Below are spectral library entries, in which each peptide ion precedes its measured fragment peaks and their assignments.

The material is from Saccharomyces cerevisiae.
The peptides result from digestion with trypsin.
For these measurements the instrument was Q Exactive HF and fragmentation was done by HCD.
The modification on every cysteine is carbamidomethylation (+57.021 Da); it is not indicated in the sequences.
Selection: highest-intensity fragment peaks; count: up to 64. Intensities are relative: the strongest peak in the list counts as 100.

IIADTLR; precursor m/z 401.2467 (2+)
69.07;2,
70.07;7,
72.08;8,
74.06;2 [imm. T],
84.05;2,
84.08;4,
86.10;100 [imm. L/I],
87.06;1,
88.04;2 [imm. D],
102.06;2,
110.07;2,
112.09;1 [imm. R-NH3],
113.07;1,
115.09;1,
116.07;1,
120.08;1,
129.10;6,
130.09;2,
136.08;1,
147.11;5,
155.08;1,
157.13;3 [internal IA-CO],
158.09;3 [y1-NH3],
169.10;2,
173.13;2,
175.12;15 [y1],
185.13;1 [internal IA],
185.16;1,
186.12;3,
187.14;2 [internal TL-CO],
199.18;26 [a2],
215.14;2 [internal TL],
220.35;6,
227.18;4 [b2],
246.18;1,
270.11;2 [internal ADT-H2O],
271.18;3 [y2-NH3],
288.12;3 [internal ADT],
288.20;1 [y2],
345.23;1,
363.18;2,
372.22;2 [y3-NH3],
389.25;15 [y3],
487.26;1 [y4-NH3],
504.28;3 [y4],
557.31;1 [y5-H2O],
575.32;22 [y5],
688.40;6 [y6]
Probability: 99%

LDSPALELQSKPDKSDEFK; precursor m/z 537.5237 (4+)
157.10;25,
157.13;29,
159.11;16,
167.06;17,
169.10;44,
173.13;46,
175.07;15,
183.11;32,
185.09;24,
185.13;19,
201.12;58 [a2],
203.07;12,
203.12;23,
215.14;19,
216.13;25,
219.15;16,
225.12;12,
229.12;66 [b2],
231.12;15,
238.12;11 [internal SPA-H2O],
242.15;15,
243.13;29,
244.17;15,
247.14;20,
256.13;22 [internal SPA],
282.11;12,
282.18;19 [internal PAL],
294.18;51 [y2],
299.06;58,
301.06;33,
314.17;20 [internal ALE],
316.15;15 [b3],
323.21;11,
341.22;18,
404.47;47,
405.21;28 [y3-H2O],
411.22;20 [internal PALE],
416.04;16,
417.04;19,
443.17;19,
483.23;20 [y8++],
518.29;12,
566.37;18,
567.37;21,
611.32;17 [y16+++],
625.28;21 [y5],
646.31;22 [y11-NH3++],
672.28;12 [internal PDKSDE],
711.37;29 [y12++],
714.44;11,
753.38;25 [y6],
766.88;14 [y13-H2O++],
775.89;21 [y13++],
819.35;17,
827.52;11,
832.43;26 [y14++],
845.47;15,
867.95;25 [y15++],
868.45;30 [y15++ isotope],
875.45;25,
887.44;14,
947.44;13 [y8-H2O],
965.46;100 [y8],
1180.58;23 [y10]
Probability: 90%

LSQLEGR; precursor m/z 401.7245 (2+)
60.05;3 [imm. S],
60.06;3,
70.07;11,
72.08;11,
84.05;8 [imm. E-H2O],
84.08;8,
86.10;100 [imm. L/I],
88.04;4,
101.07;17 [imm. Q],
102.06;5 [imm. E],
105.07;4,
110.07;3,
112.09;5 [imm. R-NH3],
115.09;3,
116.07;3,
125.11;2,
129.10;13,
129.11;2 [imm. R],
130.09;5,
136.08;6,
141.07;2,
143.12;5,
147.11;8,
155.12;4,
158.09;7 [y1-NH3],
159.08;2,
173.13;11 [a2],
175.12;24 [y1],
181.06;2,
183.11;5 [b2-H2O],
197.13;5,
198.09;2 [internal SQ-H2O],
199.18;3,
200.14;2,
201.12;6 [b2],
215.11;2 [y2-NH3],
215.14;2,
216.10;6 [internal SQ],
225.04;3,
225.12;2,
227.18;2,
232.14;18 [y2],
239.10;2,
246.18;3,
260.20;2,
288.20;2,
292.66;7 [y5-H2O++],
311.17;2 [b3-H2O],
326.14;2,
343.17;2,
361.18;10 [y3],
384.26;2,
387.16;3,
457.24;2 [y4-NH3],
474.27;15 [y4],
486.27;2,
532.27;2,
584.32;2 [y5-H2O],
585.30;7 [y5-NH3],
602.32;9 [y5],
671.34;2 [y6-H2O],
689.36;18 [y6],
690.35;5,
747.76;2
Probability: 99%

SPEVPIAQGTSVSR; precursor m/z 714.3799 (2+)
101.07;8 [imm. Q],
102.06;15 [imm. E],
107.05;12,
110.07;12,
112.04;4,
122.06;11,
129.10;15,
130.09;6,
136.08;16,
137.06;25,
143.12;5,
147.04;6,
147.11;5,
149.06;6,
155.08;5,
157.10;15 [a2],
158.09;6 [y1-NH3],
161.06;5,
165.06;5,
167.07;9,
169.10;5,
175.12;17 [y1],
177.05;5,
183.15;15,
185.09;35 [b2],
199.11;8,
203.08;6,
208.06;27,
211.14;8,
213.07;5,
213.09;100,
215.14;6,
225.09;5,
226.09;6,
227.10;12,
228.10;9,
238.07;17,
271.10;26,
292.08;8,
296.12;11 [b3-H2O],
302.41;10,
304.08;7,
314.13;58 [b3],
358.11;21,
385.21;7,
403.09;9,
453.73;5,
484.98;6,
489.73;9,
517.12;10,
606.32;7 [y6],
641.28;5,
650.28;4,
666.27;7,
667.25;7,
678.23;5,
696.24;11,
734.38;8 [y7],
749.93;11,
805.41;15 [y8],
919.50;5,
997.53;7 [y10-H2O],
1015.55;81 [y10],
1114.61;5 [y11]
Probability: 99%